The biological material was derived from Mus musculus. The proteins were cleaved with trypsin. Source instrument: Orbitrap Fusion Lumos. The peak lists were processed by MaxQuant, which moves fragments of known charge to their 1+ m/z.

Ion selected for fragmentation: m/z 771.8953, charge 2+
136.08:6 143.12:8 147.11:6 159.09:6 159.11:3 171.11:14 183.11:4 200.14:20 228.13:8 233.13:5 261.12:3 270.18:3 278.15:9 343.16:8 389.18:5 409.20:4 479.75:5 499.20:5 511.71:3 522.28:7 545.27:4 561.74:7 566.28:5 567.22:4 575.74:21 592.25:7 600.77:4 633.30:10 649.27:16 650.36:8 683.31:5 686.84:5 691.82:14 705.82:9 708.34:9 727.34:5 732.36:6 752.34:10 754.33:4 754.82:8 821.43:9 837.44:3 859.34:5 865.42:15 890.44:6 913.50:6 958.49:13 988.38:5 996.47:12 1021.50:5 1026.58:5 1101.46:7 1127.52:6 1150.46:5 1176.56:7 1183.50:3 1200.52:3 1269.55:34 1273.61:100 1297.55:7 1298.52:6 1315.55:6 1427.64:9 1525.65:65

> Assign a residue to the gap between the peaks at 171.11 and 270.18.
The difference is 99.07, which corresponds to valine (V), residue mass 99.07.

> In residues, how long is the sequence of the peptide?
Length: 14 residues.

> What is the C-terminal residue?
Lysine [K].

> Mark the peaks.
147.11 → y1
278.15 → y2
409.20 → y3
522.28 → y4
708.34 → y6
821.43 → y7
958.49 → y8
479.75 → y8^2
545.27 → y9^2
1176.56 → y10
1273.61 → y11
686.84 → y12^2
171.11 → b2
270.18 → b3
143.12 → a2
566.28 → int(PSMHL)

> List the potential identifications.
1. GLVPSMHLADIMMK	99%

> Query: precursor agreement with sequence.
Compared with the calculated m/z (771.8957), the error amounts to -0.5 ppm.

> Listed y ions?
y1, y2, y3, y4, y6, y7, y8, y9, y10, y11 and y12.

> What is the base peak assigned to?
mz=1273.61; ion=y11; description=the last 11 residues (PSMHLADIMMK), charge 1+